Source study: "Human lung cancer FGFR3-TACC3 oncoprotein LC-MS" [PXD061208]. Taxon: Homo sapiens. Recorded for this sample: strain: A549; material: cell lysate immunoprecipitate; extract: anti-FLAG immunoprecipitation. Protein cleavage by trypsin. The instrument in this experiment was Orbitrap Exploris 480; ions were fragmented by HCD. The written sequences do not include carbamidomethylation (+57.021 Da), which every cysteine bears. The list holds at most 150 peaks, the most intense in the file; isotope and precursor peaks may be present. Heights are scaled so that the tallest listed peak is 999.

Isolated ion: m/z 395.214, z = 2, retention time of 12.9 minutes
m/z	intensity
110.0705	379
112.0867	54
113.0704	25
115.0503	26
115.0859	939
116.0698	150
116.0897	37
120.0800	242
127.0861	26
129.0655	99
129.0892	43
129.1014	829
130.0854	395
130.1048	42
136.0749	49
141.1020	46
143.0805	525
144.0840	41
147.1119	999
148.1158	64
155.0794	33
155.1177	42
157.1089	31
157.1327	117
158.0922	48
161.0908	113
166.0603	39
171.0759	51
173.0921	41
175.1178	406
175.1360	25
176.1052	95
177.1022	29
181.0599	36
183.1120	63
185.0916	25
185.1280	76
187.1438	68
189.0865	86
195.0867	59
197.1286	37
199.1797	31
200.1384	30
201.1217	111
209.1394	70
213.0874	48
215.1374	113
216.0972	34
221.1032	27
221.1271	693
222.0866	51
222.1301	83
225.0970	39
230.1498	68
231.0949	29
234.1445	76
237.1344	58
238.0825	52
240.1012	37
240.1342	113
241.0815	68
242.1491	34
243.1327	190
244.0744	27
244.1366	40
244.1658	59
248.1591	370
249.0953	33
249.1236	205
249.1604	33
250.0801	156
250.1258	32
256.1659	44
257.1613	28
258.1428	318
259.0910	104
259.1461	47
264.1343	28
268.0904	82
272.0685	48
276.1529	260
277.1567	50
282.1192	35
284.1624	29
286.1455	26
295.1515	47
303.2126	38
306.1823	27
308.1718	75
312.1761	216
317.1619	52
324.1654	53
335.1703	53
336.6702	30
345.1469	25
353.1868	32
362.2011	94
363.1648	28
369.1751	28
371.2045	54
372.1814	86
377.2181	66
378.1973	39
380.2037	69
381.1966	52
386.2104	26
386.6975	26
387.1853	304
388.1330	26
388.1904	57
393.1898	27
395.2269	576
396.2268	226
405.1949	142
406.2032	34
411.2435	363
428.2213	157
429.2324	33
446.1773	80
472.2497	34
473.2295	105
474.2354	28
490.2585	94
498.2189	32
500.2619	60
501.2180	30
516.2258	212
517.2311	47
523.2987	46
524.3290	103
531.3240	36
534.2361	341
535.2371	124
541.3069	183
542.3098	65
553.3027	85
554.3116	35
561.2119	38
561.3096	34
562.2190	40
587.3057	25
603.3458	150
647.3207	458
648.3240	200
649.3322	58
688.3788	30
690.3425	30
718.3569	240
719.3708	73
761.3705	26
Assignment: TFIGHSK
Confidence in the match: good, 95%
Chemical formula: C36H56N10O10
Monoisotopic mass: 788.4181 Da
Share of listed intensity explained: 29%
Backbone bonds with an ion: 6 of 6
Measured neutral mass: 788.413 Da
Peaks accounted for: 147.1119 y1 | 129.1014 y1-H2O | 221.1271 a2 | 130.0854 y1-NH3 | 110.0705 imm H | 120.0800 imm F | 249.1236 b2 | 541.3069 y5 | 428.2213 y4 | 362.2011 b3 | 222.1301 a2 isotope | 234.1445 y2 | 308.1718 int(IGH) | 542.3098 y5 isotope | 148.1158 y1 isotope | 371.2045 y3 | 523.2987 y5-H2O | 130.1048 y1-H2O isotope | 282.1192 int(GHS) | 250.1258 b2 isotope | 353.1868 y3-H2O | 688.3788 y6 | 386.2104 prec-H2O^2 | 386.6975 prec-NH3^2